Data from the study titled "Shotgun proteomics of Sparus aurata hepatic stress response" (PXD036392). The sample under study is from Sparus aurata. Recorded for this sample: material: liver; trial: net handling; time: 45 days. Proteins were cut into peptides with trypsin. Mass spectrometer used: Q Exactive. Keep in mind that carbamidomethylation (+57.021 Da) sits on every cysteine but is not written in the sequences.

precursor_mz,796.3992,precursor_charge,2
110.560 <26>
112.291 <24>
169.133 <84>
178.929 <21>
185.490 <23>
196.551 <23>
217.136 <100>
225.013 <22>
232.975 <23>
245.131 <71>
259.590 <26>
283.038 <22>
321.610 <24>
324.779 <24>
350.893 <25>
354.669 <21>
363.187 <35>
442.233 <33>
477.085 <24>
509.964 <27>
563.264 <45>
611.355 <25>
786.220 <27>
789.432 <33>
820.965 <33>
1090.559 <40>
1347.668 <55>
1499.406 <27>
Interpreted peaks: 363.187: y(3), 563.264: y(5), 789.432: y(7), 1090.559: y(10), 1347.668: y(13), 245.131: b(2), 217.136: a(2)
Proposed sequence: IMAGESDVIIAESEK
Assignment confidence: 90%
Mods: none; Elemental formula: C67H114N16O26S; Calculated monoisotopic mass: 1590.7811 Da; Measured neutral mass: 1590.784 Da; Order taken from the database: I1-M2, A3-E5, S6-V8, A11-E12, S13-K15